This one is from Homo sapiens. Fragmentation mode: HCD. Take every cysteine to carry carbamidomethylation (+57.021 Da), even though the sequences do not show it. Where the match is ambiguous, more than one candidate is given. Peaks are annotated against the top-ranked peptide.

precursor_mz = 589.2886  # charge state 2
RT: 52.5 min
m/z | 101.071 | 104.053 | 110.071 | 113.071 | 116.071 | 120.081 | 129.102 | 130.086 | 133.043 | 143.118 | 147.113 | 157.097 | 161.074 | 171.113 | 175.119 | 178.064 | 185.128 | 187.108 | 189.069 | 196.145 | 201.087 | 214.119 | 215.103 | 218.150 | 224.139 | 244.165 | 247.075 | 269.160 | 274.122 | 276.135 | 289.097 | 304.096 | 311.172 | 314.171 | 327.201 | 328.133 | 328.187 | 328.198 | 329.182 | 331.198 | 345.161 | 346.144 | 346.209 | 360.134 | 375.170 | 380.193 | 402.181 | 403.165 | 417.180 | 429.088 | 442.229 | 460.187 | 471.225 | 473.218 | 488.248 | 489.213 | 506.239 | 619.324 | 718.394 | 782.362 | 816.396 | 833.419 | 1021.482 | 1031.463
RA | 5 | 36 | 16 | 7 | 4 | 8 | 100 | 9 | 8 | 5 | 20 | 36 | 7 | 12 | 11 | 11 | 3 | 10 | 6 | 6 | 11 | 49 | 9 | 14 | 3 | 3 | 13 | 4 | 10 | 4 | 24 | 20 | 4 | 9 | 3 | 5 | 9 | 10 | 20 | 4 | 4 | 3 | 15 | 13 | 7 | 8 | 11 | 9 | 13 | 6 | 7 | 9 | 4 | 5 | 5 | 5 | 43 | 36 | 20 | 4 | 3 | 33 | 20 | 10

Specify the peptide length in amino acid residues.
Residue count: 10.

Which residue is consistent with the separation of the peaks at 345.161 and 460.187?
The interval measures 115.026 and matches aspartate (D), residue mass 115.027.

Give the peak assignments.
147.113 -> y1 | 218.150 -> y2 | 346.209 -> y3 | 506.239 -> y4 | 619.324 -> y5 | 718.394 -> y6 | 833.419 -> y7 | 1021.482 -> y9 | 157.097 -> b1 | 214.119 -> b2 | 345.161 -> b3 | 460.187 -> b4 | 1031.463 -> b9 | 130.086 -> y1-NH3 | 328.198 -> y3-H2O | 329.182 -> y3-NH3 | 489.213 -> y4-NH3 | 816.396 -> y7-NH3 | 129.102 -> a1 | 161.074 -> internal GM-CO | 187.108 -> internal DV-CO | 189.069 -> internal GM | 215.103 -> internal DV | 247.075 -> internal MD | 274.122 -> internal LC | 289.097 -> internal CQ | 304.096 -> internal GMD | 328.187 -> internal DVL | 346.144 -> internal MDV | 360.134 -> internal CQA | 402.181 -> internal LCQ | 403.165 -> internal GMDV | 473.218 -> internal LCQA | 101.071 -> immonium Q | 104.053 -> immonium M | 133.043 -> immonium C(cam)

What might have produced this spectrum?
#1 [Carbamyl]-LGMDVLCQAK	near certain, 99%

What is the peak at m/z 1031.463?
At m/z 1031.463 the ion is b9, which denotes the first 9 residues (LGMDVLCQA), charge 1+.

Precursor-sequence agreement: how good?
Calculated m/z: 589.2888; error: -0.4 ppm.